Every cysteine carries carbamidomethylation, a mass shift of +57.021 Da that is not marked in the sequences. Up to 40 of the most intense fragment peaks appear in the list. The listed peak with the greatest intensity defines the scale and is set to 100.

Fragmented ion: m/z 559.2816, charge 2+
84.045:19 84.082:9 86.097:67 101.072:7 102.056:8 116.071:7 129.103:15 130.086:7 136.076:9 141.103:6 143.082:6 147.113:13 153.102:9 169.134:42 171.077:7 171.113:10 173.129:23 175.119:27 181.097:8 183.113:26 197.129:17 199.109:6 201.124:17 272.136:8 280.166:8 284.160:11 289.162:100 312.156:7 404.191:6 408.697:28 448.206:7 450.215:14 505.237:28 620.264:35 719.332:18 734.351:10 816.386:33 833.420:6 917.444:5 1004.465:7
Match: ISTPVDTN[+0.9840]NR, 99%
PTMs: deamidation on N8 | Calculated monoisotopic mass: 1116.5411 Da | Intensity explained: 78% | Backbone bonds with an ion: 9 of 9 | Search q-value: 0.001 | Protein: T-complex protein 1 subunit gamma (CCT3, A0ABI7XF76) | Neutral mass: 1116.549 Da
Annotated peaks:
86.097 imm L/I
169.134 internal-PV-CO
171.113 internal-TP-CO
173.129 a(2)
175.119 y(1)
181.097 internal-TP-H2O
183.113 b(2)-H2O
197.129 internal-PV
199.109 internal-TP
201.124 b(2)
272.136 y(2)-NH3
284.160 b(3)-H2O
289.162 y(2)
312.156 internal-PVD
404.191 y(3)
408.697 y(7)++
450.215 y(8)-H2O++
505.237 y(4)
620.264 y(5)
719.332 y(6)
816.386 y(7)
1004.465 y(9)

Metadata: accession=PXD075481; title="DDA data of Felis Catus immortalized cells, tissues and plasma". The sample was obtained from Felis catus. Conditions of this sample: material: brain tissue; health: healthy. The peptides come from proteins digested with trypsin. The mass spectrometer used was Q Exactive HF, with HCD as the fragmentation method.